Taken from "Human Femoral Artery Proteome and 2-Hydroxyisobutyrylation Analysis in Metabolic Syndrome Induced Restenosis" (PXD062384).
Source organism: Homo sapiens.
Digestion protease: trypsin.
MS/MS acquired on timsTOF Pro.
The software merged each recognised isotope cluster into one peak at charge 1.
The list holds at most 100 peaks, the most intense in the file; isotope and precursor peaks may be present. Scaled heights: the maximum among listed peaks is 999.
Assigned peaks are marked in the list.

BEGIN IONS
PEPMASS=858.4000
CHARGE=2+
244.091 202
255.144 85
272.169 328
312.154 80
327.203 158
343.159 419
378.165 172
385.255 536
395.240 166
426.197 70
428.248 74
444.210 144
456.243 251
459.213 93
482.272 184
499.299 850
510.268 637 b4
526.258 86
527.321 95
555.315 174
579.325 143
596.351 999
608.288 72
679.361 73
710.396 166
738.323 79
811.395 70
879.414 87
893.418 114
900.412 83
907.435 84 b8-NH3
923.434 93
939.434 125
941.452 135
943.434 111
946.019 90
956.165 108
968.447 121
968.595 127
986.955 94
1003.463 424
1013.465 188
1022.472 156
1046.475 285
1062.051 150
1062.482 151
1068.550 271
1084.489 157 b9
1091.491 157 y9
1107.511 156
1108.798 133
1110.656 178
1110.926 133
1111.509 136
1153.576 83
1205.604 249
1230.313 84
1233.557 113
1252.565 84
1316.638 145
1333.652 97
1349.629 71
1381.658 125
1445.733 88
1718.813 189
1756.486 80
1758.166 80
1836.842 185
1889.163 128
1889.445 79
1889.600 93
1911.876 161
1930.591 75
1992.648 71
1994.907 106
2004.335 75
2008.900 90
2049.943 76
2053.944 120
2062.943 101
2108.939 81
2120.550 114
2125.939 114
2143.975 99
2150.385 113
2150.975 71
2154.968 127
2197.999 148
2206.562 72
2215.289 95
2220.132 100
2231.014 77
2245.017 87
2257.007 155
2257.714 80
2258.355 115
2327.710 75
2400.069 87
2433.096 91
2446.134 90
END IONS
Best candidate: FAKYDLDAC(+57.02)DIQEK
Estimated probability: 60%
Neutral mass: 1714.785 Da